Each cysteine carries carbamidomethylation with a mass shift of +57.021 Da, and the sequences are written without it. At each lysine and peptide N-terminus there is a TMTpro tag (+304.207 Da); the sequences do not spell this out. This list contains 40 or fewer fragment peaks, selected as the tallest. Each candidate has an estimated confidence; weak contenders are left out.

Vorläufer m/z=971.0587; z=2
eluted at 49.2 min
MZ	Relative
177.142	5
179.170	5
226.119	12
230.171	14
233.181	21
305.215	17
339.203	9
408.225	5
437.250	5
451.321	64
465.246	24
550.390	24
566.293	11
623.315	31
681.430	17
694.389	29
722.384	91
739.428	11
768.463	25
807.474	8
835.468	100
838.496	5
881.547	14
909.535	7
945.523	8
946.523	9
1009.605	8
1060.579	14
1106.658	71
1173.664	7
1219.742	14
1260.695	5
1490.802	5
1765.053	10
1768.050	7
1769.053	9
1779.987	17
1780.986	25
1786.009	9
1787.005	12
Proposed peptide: CTGVLPQLSMVK, probability 90%
Chemical formula: C73[13C]14H151N17[15N]4O23S2
Calculated monoisotopic mass: 1940.1084 Da
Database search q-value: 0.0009
Source protein: DNA replication licensing factor MCM2 (MCM2, P49736)
Location: 315-326
Precursor neutral mass: 1940.103 Da
Residues the ladder does not order: none
Peaks accounted for: b5 at 835.468 | b4 at 722.384 | y7 at 1106.658 | y1 at 451.321 | b3 at 623.315 | a4 at 694.389 | y4 at 768.463 | y2 at 550.390 | b1 at 465.246 | whole tag at 305.215 | y3 at 681.430 | y8 at 1219.742 | b7 at 1060.579 | y5 at 881.547 | PQ internal at 226.119 | b2 at 566.293 | LPQ internal at 339.203 | a5 at 807.474 | y6 at 1009.605 | b8 at 1173.664 | a1 at 437.250 | b11 at 1490.802 | b9 at 1260.695

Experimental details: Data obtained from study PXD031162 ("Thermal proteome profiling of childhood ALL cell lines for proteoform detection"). The sample analysed here came from Homo sapiens. Sample conditions: material: cells; health: childhood B cell precursor acute lymphoblastic leukemia; extract: soluble protein after heat treatment; fraction: 56. Cleaved with trypsin. Fragmentation by HCD; spectra measured on Q Exactive HF.